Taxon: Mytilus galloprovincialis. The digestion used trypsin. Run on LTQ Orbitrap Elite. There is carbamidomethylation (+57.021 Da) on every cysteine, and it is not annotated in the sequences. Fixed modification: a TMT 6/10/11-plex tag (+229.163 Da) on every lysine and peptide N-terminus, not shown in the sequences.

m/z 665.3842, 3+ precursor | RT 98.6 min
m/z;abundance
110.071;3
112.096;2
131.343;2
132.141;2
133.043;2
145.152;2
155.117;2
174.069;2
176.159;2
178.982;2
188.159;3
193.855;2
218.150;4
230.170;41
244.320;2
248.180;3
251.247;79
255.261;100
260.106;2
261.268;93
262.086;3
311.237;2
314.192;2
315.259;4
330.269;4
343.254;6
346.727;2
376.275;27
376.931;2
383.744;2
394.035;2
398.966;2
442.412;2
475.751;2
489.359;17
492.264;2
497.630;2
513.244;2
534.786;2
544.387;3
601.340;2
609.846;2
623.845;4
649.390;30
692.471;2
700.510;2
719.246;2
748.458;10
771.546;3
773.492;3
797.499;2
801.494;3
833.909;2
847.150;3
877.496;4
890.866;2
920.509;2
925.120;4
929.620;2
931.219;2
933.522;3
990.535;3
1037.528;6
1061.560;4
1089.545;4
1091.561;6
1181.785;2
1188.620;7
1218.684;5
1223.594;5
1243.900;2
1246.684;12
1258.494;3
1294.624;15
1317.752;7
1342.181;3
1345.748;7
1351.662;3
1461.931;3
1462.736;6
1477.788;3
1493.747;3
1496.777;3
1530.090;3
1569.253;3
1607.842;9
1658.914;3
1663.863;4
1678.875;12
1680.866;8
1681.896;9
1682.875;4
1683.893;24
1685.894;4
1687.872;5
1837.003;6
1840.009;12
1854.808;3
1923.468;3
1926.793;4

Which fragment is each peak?
230.170 is cleaved tag, 649.390 is y3, 376.275 is y1, 489.359 is y2, 1294.624 is y9, 1246.684 is b7, 748.458 is y4, 1345.748 is b8, 1317.752 is a8, 343.254 is b1, 1037.528 is y6, 1223.594 is y8, 1218.684 is a7, 315.259 is a1, 877.496 is y5, 623.845 is b7(2+), 771.546 is b3, 700.510 is b2, 133.043 is imm(C(cam))

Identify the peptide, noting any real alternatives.
LKAGECEVCIK, almost certain, 99%

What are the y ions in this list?
y1, y2, y3, y4, y5, y6, y8 and y9.